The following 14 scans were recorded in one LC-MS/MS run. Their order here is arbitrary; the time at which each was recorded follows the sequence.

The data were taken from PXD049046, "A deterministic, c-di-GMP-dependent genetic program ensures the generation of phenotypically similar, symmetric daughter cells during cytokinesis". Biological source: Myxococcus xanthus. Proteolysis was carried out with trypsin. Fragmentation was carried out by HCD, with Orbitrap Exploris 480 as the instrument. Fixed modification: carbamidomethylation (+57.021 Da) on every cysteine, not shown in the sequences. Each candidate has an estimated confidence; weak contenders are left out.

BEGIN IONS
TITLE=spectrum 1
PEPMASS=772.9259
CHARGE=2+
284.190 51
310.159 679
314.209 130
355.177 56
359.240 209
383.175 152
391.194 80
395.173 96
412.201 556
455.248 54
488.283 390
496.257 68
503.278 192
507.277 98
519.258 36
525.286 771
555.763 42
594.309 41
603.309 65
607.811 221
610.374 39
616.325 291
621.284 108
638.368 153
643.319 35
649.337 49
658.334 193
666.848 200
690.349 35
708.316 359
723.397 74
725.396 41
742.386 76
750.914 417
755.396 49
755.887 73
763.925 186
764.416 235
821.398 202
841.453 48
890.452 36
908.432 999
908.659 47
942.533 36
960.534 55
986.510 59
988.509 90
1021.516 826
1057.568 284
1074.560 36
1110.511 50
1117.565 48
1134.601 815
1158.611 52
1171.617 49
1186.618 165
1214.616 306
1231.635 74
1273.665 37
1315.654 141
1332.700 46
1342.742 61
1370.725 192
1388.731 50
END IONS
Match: VITPEFVRDEIAR
ID confidence: confident
Other candidates: none
Peaks accounted for:
y3+	359.240
y4+	488.283
y5+	603.309
y8++	503.278
y9+	1134.601
y10+	1231.635
y10++	616.325
y11+	1332.700
y11++	666.848
y12++	723.397
b3+	314.209
b8+	942.533
b9+	1057.568
b10+	1186.618
b12+	1370.725
y6-NH3+	742.386
y7-NH3+	841.453
y8-NH3+	988.509
y9-NH3+	1117.565
y10-NH3+	1214.616
y10-NH3++	607.811
y11-NH3+	1315.654
y11-NH3++	658.334
a10+	1158.611
a12+	1342.742
precursor-H2O++	763.925
precursor-NH3++	764.416
RT (min): 25.4

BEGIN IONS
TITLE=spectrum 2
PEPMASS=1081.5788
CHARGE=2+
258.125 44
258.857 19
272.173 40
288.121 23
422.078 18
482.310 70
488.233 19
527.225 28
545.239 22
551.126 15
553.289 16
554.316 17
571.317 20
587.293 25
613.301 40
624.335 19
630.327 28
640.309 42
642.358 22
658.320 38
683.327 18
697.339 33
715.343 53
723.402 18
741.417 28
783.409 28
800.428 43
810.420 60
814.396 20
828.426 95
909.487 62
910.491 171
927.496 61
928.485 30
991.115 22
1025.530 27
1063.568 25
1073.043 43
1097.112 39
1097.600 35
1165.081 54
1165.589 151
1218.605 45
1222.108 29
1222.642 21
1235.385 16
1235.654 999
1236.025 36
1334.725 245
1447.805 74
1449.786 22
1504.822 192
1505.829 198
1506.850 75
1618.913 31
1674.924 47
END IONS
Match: AWTEGLGLVPLDGGGWAPLPR
ID confidence: fairly confident
Other candidates: none
Peaks accounted for:
y2+	272.173
y4+	482.310
y9+	910.491
y12+	1235.654
y13+	1334.725
y14+	1447.805
y15+	1504.822
y17+	1674.924
b2+	258.125
b5+	545.239
b6+	658.320
b7+	715.343
b8+	828.426
b9+	927.496
b5-H2O+	527.225
b6-H2O+	640.309
b8-H2O+	810.420
b9-H2O+	909.487
a6+	630.327
a8+	800.428
internal TEG	288.121
y15+ 13C	1505.829
RT (min): 38.3

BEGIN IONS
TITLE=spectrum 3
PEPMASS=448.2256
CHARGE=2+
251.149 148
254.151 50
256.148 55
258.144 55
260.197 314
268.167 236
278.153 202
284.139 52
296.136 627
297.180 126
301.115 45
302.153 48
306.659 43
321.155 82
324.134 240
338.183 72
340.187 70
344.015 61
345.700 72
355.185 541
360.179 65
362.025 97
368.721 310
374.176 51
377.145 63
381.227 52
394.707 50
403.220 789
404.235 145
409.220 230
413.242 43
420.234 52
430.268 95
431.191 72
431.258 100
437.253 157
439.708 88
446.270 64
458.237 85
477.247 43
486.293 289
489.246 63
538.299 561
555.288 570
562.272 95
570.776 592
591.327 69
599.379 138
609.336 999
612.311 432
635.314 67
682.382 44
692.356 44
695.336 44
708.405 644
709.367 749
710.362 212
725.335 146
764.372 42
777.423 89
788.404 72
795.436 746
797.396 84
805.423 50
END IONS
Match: WPGPGPER
ID confidence: confident
Other candidates: none
Peaks accounted for:
y4+	458.237
y5+	555.288
y6+	612.311
y6++	306.659
y7+	709.367
y7++	355.185
b2+	284.139
precursor-NH3++	439.708
Probable second peptide in the scan: VSVATVYR, charge 2, m/z 447.76; its peaks: y2+ 338.183, y3+ 437.253, y4+ 538.299, y5+ 609.336, y6+ 708.405, y7+ 795.436
RT (min): 14.5

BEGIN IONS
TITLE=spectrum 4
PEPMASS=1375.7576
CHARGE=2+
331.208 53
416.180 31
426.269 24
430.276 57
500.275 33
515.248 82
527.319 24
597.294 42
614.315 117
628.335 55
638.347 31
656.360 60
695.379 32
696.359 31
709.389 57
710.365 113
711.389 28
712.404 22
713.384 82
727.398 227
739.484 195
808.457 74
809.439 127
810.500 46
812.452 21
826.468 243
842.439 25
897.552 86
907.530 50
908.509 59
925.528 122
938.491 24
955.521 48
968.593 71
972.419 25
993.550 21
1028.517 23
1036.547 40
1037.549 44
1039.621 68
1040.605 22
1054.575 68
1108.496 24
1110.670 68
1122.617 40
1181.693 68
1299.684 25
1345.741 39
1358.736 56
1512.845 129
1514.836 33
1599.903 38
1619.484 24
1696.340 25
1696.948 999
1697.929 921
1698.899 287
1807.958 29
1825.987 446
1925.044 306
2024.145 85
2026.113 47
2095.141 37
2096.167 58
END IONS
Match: VIVNTEAVVEPSPAYAAAASAPVIVVGR
ID confidence: confident
Other candidates: none
Peaks accounted for:
y3+	331.208
y4+	430.276
y7+	739.484
y9+	897.552
y10+	968.593
y11+	1039.621
y12+	1110.670
y13+	1181.693
y16+	1512.845
y17+	1599.903
y18+	1696.948
y19+	1825.987
y20+	1925.044
y21+	2024.145
y22+	2095.141
b4+	426.269
b5+	527.319
b6+	656.360
b7+	727.398
b8+	826.468
b9+	925.528
b10+	1054.575
y19-H2O+	1807.958
b6-H2O+	638.347
b7-H2O+	709.389
b7-NH3+	710.365
b8-H2O+	808.457
b8-NH3+	809.439
b9-H2O+	907.530
b9-NH3+	908.509
b10-H2O+	1036.547
b10-NH3+	1037.549
internal NTEA	416.180
RT (min): 31.6

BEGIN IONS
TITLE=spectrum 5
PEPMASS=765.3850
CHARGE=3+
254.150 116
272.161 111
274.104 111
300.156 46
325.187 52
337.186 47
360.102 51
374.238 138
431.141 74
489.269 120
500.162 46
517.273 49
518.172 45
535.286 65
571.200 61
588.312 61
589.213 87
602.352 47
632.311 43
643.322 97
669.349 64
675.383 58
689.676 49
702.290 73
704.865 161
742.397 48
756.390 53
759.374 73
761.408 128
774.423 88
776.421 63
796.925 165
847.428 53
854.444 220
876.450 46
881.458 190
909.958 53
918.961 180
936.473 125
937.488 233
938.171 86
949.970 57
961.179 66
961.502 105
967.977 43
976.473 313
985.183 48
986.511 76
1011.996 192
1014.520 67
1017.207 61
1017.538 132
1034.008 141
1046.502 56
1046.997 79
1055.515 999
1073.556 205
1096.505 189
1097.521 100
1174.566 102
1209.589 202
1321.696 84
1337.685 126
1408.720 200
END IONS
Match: AISADEDAIAKLCGNYIDNIK
ID confidence: confident
Other candidates: none
Peaks accounted for:
y3+	374.238
y4+	489.269
y5+	602.352
y8+	936.473
y9+	1096.505
y10+	1209.589
y11+	1337.685
y11++	669.349
y12+	1408.720
y12++	704.865
y13++	761.408
y14++	796.925
y15++	854.444
y16++	918.961
y17++	976.473
y18++	1011.996
y19++	1055.515
b3+	272.161
b7+	702.290
y16-H2O++	909.958
y17-NH3++	967.977
y19-H2O++	1046.502
y19-NH3++	1046.997
b3-H2O+	254.150
b4-H2O+	325.187
precursor-H2O+++	759.374
internal SAD	274.104
internal DAI	300.156
internal DED	360.102
internal ADED	431.141
RT (min): 28.1

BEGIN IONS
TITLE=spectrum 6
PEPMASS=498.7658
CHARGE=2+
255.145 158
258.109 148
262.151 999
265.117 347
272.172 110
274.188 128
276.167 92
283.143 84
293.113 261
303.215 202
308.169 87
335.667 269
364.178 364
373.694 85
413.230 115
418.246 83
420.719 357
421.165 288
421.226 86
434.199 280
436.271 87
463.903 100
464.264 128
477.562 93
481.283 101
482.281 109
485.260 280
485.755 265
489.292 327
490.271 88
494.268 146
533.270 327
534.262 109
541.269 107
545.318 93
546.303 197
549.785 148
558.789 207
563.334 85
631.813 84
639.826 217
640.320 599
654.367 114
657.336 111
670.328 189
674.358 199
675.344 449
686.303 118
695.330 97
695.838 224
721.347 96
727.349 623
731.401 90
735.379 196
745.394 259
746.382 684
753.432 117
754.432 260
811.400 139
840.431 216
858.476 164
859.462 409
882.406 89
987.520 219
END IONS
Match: GVIGHVGDSR
ID confidence: confident
Other candidates: none
Peaks accounted for:
y2+	262.151
y4+	434.199
y5+	533.270
y6+	670.328
y6++	335.667
y7+	727.349
y7++	364.178
y8+	840.431
y8++	420.719
b5+	464.264
b6+	563.334
b8+	735.379
b6-H2O+	545.318
internal IGH	308.169
RT (min): 11.5

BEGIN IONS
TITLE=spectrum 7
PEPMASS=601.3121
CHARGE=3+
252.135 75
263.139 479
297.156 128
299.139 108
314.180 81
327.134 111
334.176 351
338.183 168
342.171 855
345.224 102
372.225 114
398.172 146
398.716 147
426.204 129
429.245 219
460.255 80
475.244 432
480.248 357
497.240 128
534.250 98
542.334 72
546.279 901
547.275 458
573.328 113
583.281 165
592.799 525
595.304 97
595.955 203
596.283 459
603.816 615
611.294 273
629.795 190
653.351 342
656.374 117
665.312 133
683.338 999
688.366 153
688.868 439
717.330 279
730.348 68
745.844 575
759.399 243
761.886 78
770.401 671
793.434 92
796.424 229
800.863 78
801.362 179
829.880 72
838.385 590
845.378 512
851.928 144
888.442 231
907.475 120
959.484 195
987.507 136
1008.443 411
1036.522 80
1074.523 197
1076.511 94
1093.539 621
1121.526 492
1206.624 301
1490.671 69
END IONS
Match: VYYAVIGENHNLGPQK
ID confidence: confident
Other candidates: none
Peaks accounted for:
y3+	372.225
y4+	429.245
y5+	542.334
y6+	656.374
y7+	793.434
y8+	907.475
y9+	1036.522
y10+	1093.539
y10++	547.275
y11+	1206.624
y11++	603.816
y12++	653.351
y13++	688.868
y14++	770.401
y15++	851.928
b2+	263.139
b3+	426.204
b4+	497.240
y10-NH3+	1076.511
y14-NH3++	761.886
precursor-H2O+++	595.304
internal YAV	334.176
internal YYA	398.172
Probable second peptide in the scan: KGQGPDFDYLHAHYR, charge 3, m/z 601.96; its peaks: y2+ 338.183, y3+ 475.244, y4+ 546.279, b6+ 583.281, y5+ 683.338, b7+ 730.348, y6+ 796.424, b8+ 845.378, y7+ 959.484, b9+ 1008.443, b10+ 1121.526
RT (min): 19.5

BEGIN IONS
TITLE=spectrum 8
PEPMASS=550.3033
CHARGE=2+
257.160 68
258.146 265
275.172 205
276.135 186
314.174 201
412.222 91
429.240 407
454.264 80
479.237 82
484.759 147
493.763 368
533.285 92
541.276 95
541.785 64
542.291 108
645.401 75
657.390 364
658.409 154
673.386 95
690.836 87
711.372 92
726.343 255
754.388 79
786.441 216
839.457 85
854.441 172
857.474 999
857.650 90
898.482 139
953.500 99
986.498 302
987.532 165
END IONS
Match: IEAEGPKEVK
ID confidence: confident
Other candidates: none
Peaks accounted for:
y6+	657.390
y7+	786.441
y8+	857.474
y8++	429.240
y9+	986.498
y9++	493.763
b3+	314.174
b8+	854.441
b9+	953.500
y8-H2O+	839.457
y9-H2O++	484.759
precursor-NH3++	541.785
internal KE	258.146
internal EGPK	412.222
internal PKEV	454.264
RT (min): 8.5

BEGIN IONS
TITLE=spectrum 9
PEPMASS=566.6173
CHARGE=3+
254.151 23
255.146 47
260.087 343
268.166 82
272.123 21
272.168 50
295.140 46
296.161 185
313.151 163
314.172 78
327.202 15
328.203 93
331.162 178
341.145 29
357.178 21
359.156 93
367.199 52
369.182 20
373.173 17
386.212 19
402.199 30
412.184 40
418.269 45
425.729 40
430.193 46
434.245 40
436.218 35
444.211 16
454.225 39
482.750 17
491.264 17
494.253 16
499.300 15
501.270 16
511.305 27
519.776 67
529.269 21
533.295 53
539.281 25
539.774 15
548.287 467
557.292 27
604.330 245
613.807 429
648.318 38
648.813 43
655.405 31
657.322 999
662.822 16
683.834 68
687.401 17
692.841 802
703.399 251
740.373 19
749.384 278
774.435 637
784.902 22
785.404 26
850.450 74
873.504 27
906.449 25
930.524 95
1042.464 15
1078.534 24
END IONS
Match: EALASMGGNPDRINPR
ID confidence: confident
Other candidates: none
Peaks accounted for:
y2+	272.168
y3+	386.212
y4+	499.300
y5+	655.405
y5++	328.203
y7++	434.245
y8++	491.264
y9++	519.776
y10++	548.287
y11++	613.807
y12++	657.322
y13++	692.841
y14++	749.384
y15++	784.902
b3+	314.172
y2-NH3+	255.146
y7-NH3+	850.450
y7-NH3++	425.729
y8-NH3++	482.750
y10-NH3+	1078.534
y10-H2O++	539.281
y10-NH3++	539.774
y12-NH3++	648.813
y13-H2O++	683.834
y14-H2O++	740.373
b3-H2O+	296.161
b4-H2O+	367.199
b5-H2O+	454.225
y15++ 13C	785.404
Probable second peptide in the scan: SDGVAVADSIAK, charge 2, m/z 566.79; its peaks: b3+ 260.087, b4+ 359.156, y4+ 418.269, b5+ 430.193, y5+ 533.295, y6+ 604.330, y7+ 703.399, y8+ 774.435, y9+ 873.504, y10+ 930.524
RT (min): 15.5

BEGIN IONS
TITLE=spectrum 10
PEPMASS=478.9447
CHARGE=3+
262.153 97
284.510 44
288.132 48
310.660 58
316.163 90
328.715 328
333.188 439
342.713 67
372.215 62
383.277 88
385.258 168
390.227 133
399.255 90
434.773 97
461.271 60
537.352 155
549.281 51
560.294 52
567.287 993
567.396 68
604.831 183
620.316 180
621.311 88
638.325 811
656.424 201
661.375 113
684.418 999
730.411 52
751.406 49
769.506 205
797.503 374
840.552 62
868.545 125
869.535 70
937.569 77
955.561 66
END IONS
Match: LLRPGFLASFASR
ID confidence: confident
Other candidates: none
Peaks accounted for:
y2+	262.153
y3+	333.188
y5+	567.287
y6+	638.325
y7+	751.406
y11++	604.831
y12++	661.375
b3+	383.277
b5+	537.352
b6+	684.418
b6++	342.713
b7+	797.503
b7++	399.255
b8+	868.545
b8++	434.773
y3-NH3+	316.163
y5-H2O+	549.281
y6-H2O+	620.316
y6-H2O++	310.660
b9-H2O+	937.569
a6+	656.424
a7+	769.506
RT (min): 31.3

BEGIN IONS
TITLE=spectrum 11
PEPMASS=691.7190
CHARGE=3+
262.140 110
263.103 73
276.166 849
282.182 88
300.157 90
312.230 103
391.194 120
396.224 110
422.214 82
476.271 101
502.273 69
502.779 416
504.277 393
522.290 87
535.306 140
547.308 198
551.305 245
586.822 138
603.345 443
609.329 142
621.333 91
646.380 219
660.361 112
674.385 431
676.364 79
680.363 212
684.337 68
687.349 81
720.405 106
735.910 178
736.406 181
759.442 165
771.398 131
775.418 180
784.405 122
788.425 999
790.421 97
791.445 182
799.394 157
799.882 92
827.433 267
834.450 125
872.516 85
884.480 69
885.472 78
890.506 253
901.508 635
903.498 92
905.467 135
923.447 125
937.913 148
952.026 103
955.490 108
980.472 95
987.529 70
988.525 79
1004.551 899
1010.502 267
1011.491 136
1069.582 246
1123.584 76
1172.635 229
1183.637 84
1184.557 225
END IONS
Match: VAVEAIHAVNPALNAVIDTR
ID confidence: confident
Other candidates: none
Peaks accounted for:
y2+	276.166
y3+	391.194
y4+	504.277
y5+	603.345
y6+	674.385
y7+	788.425
y8+	901.508
y10+	1069.582
y10++	535.306
y11+	1183.637
y18++	952.026
y19++	987.529
b7+	720.405
b8+	791.445
b8++	396.224
b9+	890.506
b10+	1004.551
b10++	502.779
b11++	551.305
b12+	1172.635
b12++	586.822
b15++	735.910
y7-NH3+	771.398
y8-NH3+	884.480
internal PAL	282.182
internal AVE	300.157
internal HAVN	422.214
b15++ 13C	736.406
RT (min): 28.1

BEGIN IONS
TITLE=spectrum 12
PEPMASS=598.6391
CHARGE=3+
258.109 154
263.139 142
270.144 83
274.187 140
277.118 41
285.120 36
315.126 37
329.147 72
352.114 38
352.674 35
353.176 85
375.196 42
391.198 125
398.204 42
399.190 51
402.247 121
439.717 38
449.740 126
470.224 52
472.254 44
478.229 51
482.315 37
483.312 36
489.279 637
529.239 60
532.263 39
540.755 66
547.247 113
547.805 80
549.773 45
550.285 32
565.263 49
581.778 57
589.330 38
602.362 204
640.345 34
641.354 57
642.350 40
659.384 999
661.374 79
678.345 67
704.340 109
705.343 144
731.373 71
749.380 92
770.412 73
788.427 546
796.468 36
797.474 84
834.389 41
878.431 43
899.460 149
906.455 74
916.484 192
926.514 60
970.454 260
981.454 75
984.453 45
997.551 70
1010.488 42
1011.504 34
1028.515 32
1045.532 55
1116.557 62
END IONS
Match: YVQSSIAEQEGLSQVR
ID confidence: confident
Other candidates: none
Peaks accounted for:
y2+	274.187
y3+	402.247
y4+	489.279
y5+	602.362
y6+	659.384
y7+	788.427
y8+	916.484
y9+	1045.532
y10+	1116.557
b2+	263.139
b3+	391.198
b4+	478.229
b5+	565.263
b6+	678.345
b7+	749.380
b8+	878.431
y4-NH3+	472.254
y7-H2O+	770.412
y8-NH3+	899.460
y8-H2O++	449.740
b5-H2O+	547.247
b7-H2O+	731.373
internal EQ	258.109
internal AEQ	329.147
RT (min): 18.7

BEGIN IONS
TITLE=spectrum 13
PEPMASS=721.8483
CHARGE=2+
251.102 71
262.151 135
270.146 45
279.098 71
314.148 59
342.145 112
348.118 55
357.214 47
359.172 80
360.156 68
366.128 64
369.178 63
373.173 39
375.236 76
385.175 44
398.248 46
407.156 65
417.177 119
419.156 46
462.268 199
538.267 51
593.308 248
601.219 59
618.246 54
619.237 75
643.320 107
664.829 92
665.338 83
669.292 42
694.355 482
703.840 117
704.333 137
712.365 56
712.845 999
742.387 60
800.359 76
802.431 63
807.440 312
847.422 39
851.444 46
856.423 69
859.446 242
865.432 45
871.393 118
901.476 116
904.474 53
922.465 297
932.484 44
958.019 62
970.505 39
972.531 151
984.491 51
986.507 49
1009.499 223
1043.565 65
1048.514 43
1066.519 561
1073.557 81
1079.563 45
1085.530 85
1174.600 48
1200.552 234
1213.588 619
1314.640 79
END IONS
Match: QTFGSDLTMSLSR
ID confidence: confident
Other candidates: none
Peaks accounted for:
y2+	262.151
y3+	375.236
y4+	462.268
y5+	593.308
y6+	694.355
y7+	807.440
y8+	922.465
y9+	1009.499
y10+	1066.519
y11+	1213.588
y12+	1314.640
y10-H2O+	1048.514
b3-H2O+	359.172
b3-NH3+	360.156
b4-NH3+	417.177
b6-H2O+	618.246
b6-NH3+	619.237
precursor-H2O++	712.845
internal GSDL	373.173
internal FGSD	407.156
RT (min): 24.6

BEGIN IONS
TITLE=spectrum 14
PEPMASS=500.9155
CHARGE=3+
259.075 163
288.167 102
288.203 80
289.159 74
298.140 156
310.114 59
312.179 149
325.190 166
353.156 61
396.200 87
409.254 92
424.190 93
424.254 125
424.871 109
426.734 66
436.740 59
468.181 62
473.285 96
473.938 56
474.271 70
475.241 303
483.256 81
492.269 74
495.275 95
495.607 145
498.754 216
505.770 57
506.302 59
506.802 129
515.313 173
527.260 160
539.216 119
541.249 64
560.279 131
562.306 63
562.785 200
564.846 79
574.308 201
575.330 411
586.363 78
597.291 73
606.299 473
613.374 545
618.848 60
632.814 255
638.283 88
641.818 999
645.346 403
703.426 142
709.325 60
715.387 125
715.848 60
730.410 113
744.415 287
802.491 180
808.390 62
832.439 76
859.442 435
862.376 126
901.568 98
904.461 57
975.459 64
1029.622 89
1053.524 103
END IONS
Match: AFASAGHDVAVWNR
ID confidence: confident
Other candidates: none
Peaks accounted for:
y2+	289.159
y3+	475.241
y4+	574.308
y5+	645.346
y6+	744.415
y7+	859.442
y8++	498.754
y9+	1053.524
y9++	527.260
y10++	562.785
y11++	606.299
y12++	641.818
y11-H2O++	597.291
y12-H2O++	632.814
internal GHD	310.114
internal SAGH	353.156
RT (min): 19.2